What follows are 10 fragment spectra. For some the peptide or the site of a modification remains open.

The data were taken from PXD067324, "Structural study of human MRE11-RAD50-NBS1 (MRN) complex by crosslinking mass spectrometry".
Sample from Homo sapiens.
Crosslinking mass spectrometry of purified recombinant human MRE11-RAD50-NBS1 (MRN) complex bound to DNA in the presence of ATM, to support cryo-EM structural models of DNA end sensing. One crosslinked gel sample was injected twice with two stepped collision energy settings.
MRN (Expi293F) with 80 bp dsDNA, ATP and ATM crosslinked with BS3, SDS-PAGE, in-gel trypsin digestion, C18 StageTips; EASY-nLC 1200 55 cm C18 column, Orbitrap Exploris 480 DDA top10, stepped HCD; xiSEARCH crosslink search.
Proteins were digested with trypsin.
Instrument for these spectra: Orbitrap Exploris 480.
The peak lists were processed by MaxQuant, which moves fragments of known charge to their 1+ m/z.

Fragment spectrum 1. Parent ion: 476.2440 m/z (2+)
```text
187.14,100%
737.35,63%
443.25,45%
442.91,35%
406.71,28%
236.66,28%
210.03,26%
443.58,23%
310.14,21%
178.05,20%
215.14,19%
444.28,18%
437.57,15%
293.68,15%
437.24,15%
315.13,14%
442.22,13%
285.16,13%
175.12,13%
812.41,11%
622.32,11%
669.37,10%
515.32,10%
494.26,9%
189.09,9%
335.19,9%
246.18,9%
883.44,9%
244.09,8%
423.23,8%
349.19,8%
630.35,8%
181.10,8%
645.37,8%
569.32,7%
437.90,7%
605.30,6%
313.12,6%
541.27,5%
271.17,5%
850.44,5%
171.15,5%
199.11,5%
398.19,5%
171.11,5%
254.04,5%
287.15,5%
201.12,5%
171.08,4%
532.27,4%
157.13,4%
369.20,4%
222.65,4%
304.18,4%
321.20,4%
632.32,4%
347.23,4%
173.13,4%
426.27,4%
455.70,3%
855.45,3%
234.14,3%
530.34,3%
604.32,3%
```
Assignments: [(187.14, "a2"), (215.14, "b2"), (310.14, "y2"), (315.13, "internal DQA"), (423.23, "y3"), (494.26, "y4"), (605.30, "y5-NH3"), (622.32, "y5"), (737.35, "y6"), (850.44, "y7")]
First choice: TLDQAIM[+31.9898]K
How sure: highly likely
Next best: none in contention

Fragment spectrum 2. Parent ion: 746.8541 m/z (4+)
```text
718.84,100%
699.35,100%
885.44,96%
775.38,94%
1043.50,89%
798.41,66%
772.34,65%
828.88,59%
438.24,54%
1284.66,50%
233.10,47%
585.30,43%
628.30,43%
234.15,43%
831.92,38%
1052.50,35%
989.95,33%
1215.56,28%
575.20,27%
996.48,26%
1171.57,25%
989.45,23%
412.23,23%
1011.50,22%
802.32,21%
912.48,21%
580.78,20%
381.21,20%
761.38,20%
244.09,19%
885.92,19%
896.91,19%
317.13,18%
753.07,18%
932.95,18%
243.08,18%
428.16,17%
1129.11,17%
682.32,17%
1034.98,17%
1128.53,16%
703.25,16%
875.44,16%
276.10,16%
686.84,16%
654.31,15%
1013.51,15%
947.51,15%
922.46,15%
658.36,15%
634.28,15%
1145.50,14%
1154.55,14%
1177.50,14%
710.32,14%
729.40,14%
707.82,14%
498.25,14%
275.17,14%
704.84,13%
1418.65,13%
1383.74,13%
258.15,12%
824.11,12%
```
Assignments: [(234.15, "y2"), (381.21, "y3"), (438.24, "y4"), (498.25, "y9-H2O++"), (585.30, "y5"), (634.28, "b10++"), (682.32, "y6-NH3"), (699.35, "y6"), (707.82, "b11++"), (772.34, "b12++"), (798.41, "y7"), (828.88, "b13++"), (885.44, "y8"), (996.48, "y9-NH3"), (1013.51, "y9"), (1128.53, "y10"), (1215.56, "y11")]
First choice: KYC[+57.0215]M[+15.9949]GDRP[+15.9949]VQFEILSDQSVNFGFSK
How sure: more likely than not
Next best: none in contention

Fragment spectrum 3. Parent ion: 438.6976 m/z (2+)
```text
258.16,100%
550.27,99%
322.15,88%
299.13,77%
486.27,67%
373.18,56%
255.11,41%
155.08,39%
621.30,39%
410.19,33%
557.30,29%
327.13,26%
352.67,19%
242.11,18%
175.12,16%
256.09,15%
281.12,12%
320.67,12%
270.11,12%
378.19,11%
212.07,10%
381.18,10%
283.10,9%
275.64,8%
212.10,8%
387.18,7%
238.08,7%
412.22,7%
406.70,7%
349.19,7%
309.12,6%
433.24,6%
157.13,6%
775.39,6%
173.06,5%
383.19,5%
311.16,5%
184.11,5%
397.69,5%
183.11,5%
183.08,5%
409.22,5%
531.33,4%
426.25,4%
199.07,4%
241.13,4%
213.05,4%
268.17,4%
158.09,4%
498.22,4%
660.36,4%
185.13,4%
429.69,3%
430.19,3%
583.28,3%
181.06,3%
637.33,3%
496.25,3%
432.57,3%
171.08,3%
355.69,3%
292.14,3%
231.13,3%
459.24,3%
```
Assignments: [(158.09, "y1-NH3"), (173.06, "b2"), (175.12, "y1"), (238.08, "b3-H2O"), (256.09, "b3"), (258.16, "y2-CH4SO"), (268.17, "internal T[-18.0106]AL"), (270.11, "internal DT[-18.0106]A"), (275.64, "y4++"), (299.13, "a4"), (309.12, "b4-H2O"), (311.16, "y5++"), (320.67, "y6-CH4SO++"), (322.15, "y2"), (327.13, "b4"), (352.67, "y6++"), (373.18, "y3-CH4SO"), (378.19, "y7-CH4SO++"), (383.19, "internal DT[-18.0106]AL"), (406.70, "parent-CH4SO++"), (410.19, "y7++"), (429.69, "parent-H2O++"), (486.27, "y4-CH4SO"), (550.27, "y4"), (557.30, "y5-CH4SO"), (621.30, "y5")]
First choice: GDT[-18.0106]ALDM[+15.9949]R
How sure: highly likely
Next best: none in contention

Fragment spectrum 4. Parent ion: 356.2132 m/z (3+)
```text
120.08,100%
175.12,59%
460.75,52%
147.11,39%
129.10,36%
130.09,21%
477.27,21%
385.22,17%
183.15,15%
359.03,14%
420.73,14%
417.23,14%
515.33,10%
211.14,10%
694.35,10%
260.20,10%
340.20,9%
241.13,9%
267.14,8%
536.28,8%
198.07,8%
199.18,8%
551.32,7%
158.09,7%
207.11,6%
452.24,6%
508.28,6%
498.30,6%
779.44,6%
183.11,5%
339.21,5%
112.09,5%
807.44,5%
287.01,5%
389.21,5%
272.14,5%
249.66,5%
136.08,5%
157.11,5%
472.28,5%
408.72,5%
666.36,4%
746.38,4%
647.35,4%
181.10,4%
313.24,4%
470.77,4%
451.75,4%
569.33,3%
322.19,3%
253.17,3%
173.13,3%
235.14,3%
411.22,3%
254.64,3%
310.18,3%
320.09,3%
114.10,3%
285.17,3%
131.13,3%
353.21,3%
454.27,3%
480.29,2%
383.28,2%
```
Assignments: [(112.09, "imm R-NH3"), (129.10, "y1-H2O"), (130.09, "y1-NH3"), (147.11, "y1"), (199.18, "a2"), (249.66, "b4++"), (260.20, "y2"), (285.17, "y5++"), (383.28, "b3"), (385.22, "internal IRD"), (420.73, "y7++"), (454.27, "y4-H2O"), (472.28, "y4"), (477.27, "y8++"), (480.29, "b4-H2O"), (498.30, "b4"), (551.32, "y5-H2O"), (569.33, "y5"), (779.44, "a7"), (807.44, "b7")]
First choice: LIRDPE[-18.0106]TIK
How sure: about even
Next best: LIRDPET[-18.0106]IK, about even
The site of the modification is ambiguous.

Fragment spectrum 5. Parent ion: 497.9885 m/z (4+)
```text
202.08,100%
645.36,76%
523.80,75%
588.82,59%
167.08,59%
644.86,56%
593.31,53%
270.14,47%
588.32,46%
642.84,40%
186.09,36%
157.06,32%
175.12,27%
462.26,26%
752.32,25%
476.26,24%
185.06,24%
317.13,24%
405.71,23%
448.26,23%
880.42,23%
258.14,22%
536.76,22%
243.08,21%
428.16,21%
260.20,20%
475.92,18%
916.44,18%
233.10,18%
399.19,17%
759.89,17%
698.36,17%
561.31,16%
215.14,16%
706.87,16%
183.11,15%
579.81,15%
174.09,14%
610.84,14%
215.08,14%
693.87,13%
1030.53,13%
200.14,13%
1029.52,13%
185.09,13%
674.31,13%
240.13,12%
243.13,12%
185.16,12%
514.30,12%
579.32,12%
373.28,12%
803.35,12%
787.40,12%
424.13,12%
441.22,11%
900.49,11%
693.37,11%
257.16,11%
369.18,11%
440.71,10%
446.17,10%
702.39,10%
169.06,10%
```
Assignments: [(233.10, "a2"), (243.08, "b2-H2O"), (257.16, "y2-H2O"), (258.14, "y2-NH3"), (428.16, "b4-H2O"), (446.17, "b4"), (536.76, "y8++"), (593.31, "y9++"), (642.84, "y10++"), (698.36, "y11-NH3++"), (706.87, "y11++")]
First choice: EMGQMQVLQMK[+57.0215]SEHQK
How sure: less likely
Next best: EMGQMQVLQM[+57.0215]KSEHQK, less likely; EMGQMQVLQMKSEH[+57.0215]QK, less likely
The site of the modification is ambiguous.

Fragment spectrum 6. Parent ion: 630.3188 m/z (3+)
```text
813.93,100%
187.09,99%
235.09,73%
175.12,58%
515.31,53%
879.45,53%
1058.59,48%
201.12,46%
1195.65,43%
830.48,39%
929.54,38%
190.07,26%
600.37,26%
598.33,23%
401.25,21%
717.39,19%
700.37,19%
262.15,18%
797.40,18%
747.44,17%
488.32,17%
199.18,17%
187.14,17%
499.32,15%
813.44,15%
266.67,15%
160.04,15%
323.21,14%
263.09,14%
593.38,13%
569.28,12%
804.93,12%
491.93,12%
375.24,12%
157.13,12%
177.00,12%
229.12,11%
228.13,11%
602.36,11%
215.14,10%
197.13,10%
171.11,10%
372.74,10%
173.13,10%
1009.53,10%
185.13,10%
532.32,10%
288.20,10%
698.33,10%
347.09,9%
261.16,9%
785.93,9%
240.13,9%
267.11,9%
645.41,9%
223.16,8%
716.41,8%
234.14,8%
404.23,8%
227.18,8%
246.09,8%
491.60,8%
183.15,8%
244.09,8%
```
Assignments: [(171.11, "internal GL"), (173.13, "internal IS-CO"), (175.12, "y1"), (199.18, "internal LI-CO"), (201.12, "internal IS"), (227.18, "internal LI"), (228.13, "internal NL"), (229.12, "internal EV"), (235.09, "a2"), (246.09, "internal MGG"), (262.15, "y2"), (263.09, "b2"), (267.11, "internal HE"), (375.24, "y3"), (488.32, "y4"), (598.33, "y10++"), (602.36, "y5"), (700.37, "y12++"), (717.39, "y6"), (804.93, "y15-H2O++"), (813.44, "y7-NH3"), (813.93, "y15++"), (830.48, "y7"), (879.45, "y16++"), (929.54, "y8"), (1058.59, "y9"), (1195.65, "y10")]
First choice: MMGGLGFHEVLN[+0.9840]NLISR
How sure: more likely than not
Next best: MMGGLGFHEVLNN[+0.9840]LISR, less likely
The site of the modification is ambiguous.

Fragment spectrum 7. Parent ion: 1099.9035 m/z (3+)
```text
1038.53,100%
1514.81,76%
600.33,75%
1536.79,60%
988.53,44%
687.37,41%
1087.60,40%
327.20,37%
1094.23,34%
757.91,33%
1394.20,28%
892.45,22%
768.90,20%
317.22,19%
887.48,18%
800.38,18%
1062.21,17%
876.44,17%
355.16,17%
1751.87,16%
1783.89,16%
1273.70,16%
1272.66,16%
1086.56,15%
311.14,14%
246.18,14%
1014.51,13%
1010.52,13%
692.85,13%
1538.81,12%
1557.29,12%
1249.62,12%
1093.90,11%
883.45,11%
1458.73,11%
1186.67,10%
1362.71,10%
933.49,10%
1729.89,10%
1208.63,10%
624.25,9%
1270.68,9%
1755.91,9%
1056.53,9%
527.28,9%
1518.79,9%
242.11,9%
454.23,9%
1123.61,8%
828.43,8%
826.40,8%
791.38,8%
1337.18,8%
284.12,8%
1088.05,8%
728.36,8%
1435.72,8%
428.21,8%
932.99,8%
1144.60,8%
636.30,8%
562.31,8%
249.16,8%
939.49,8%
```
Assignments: none
First choice: unassigned

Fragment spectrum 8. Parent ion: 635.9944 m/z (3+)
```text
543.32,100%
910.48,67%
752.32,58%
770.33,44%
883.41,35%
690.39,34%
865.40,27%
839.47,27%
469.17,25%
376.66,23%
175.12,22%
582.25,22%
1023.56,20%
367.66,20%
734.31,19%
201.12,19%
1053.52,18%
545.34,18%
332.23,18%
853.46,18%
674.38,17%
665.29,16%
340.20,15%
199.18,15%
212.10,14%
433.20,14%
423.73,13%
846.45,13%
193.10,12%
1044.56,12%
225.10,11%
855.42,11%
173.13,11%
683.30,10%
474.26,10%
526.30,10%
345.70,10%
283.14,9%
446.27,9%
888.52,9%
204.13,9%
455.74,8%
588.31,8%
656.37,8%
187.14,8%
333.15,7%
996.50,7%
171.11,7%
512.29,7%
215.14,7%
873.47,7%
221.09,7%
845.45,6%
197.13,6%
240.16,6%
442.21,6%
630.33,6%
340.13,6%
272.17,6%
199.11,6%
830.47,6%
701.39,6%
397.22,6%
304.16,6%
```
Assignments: [(171.11, "internal LG"), (173.13, "internal SL-CO"), (187.14, "internal LT-CO"), (193.10, "internal GY-CO"), (197.13, "internal LT-H2O"), (201.12, "internal SL"), (204.13, "y1"), (212.10, "internal PN"), (215.14, "internal LT"), (221.09, "internal GY"), (225.10, "b2"), (272.17, "y4++"), (332.23, "y2"), (333.15, "b6-H2O++"), (340.13, "b3"), (340.20, "internal PNK"), (345.70, "y5++"), (376.66, "b7-H2O++"), (433.20, "b8-H2O++"), (442.21, "b8++"), (446.27, "y3"), (455.74, "y7++"), (469.17, "b4"), (512.29, "y8++"), (526.30, "y4-NH3"), (543.32, "y4"), (582.25, "b5"), (665.29, "b6-H2O"), (683.30, "b6"), (690.39, "y5"), (752.32, "b7-H2O"), (770.33, "b7"), (853.46, "y6"), (855.42, "a8"), (865.40, "b8-H2O"), (883.41, "b8"), (910.48, "y7"), (996.50, "b9"), (1023.56, "y8"), (1053.52, "b10")]
First choice: HSDELTSLLGYFPNKK[+57.0215]
How sure: about even
Next best: HSDELTSLLGYFPNK[+57.0215]K, less likely
The site of the modification is ambiguous.

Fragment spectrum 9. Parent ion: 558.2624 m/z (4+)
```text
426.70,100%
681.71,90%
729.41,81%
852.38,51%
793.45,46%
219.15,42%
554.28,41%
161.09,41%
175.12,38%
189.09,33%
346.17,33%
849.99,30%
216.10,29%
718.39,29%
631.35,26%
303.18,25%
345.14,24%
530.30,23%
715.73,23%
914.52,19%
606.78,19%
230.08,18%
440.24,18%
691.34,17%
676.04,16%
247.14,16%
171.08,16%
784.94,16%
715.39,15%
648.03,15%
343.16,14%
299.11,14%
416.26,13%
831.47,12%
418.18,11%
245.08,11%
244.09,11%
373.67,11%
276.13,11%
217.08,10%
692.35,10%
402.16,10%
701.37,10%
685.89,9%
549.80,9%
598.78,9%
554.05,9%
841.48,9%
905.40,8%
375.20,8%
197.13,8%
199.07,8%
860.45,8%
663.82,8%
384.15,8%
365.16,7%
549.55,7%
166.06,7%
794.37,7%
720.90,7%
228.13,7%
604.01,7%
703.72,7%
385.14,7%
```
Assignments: none
First choice: no confident match

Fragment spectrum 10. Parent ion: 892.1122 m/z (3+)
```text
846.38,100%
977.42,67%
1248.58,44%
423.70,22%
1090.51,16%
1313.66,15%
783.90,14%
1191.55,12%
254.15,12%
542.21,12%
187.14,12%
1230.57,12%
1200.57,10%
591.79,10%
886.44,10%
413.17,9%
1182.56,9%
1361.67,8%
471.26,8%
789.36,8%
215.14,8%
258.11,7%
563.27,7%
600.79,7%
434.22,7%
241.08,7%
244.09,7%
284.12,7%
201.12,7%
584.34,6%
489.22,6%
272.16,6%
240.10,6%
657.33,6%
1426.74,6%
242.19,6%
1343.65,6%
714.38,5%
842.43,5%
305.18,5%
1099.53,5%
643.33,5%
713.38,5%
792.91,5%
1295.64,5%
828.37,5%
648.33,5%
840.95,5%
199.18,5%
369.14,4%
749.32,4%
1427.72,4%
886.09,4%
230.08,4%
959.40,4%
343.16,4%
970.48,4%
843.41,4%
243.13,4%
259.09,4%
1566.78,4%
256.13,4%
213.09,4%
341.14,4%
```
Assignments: [(187.14, "internal TL-CO"), (201.12, "y2-NH3"), (215.14, "internal TL"), (230.08, "internal ND"), (240.10, "internal EQ-H2O"), (241.08, "internal EE-H2O"), (242.19, "b2"), (243.13, "internal IE"), (254.15, "internal LGT-H2O"), (256.13, "internal PE[+57.0215]-CO"), (258.11, "internal EQ"), (259.09, "internal EE"), (272.16, "internal LGT"), (284.12, "internal PE[+57.0215]"), (305.18, "y3"), (343.16, "internal NDI"), (413.17, "internal PE[+57.0215]E"), (423.70, "y7++"), (434.22, "y4"), (471.26, "b4"), (489.22, "y8++"), (542.21, "internal PE[+57.0215]EE"), (563.27, "y5"), (584.34, "b5"), (591.79, "b10-H2O++"), (600.79, "b10++"), (648.33, "b11-H2O++"), (657.33, "b11++"), (713.38, "b6"), (749.32, "y6"), (783.90, "b14-H2O++"), (792.91, "b14++"), (828.37, "y7-H2O"), (842.43, "b7"), (846.38, "y7"), (970.48, "b8"), (977.42, "y8"), (1090.51, "y9"), (1099.53, "b9"), (1182.56, "b10-H2O"), (1191.55, "y10"), (1200.57, "b10"), (1230.57, "y11-H2O"), (1248.58, "y11"), (1295.64, "b11-H2O"), (1313.66, "b11"), (1343.65, "y12-H2O"), (1361.67, "y12"), (1426.74, "b12")]
First choice: LKNDIEEQETLLGTIMPE[+57.0215]EESAK
How sure: more likely than not
Next best: none in contention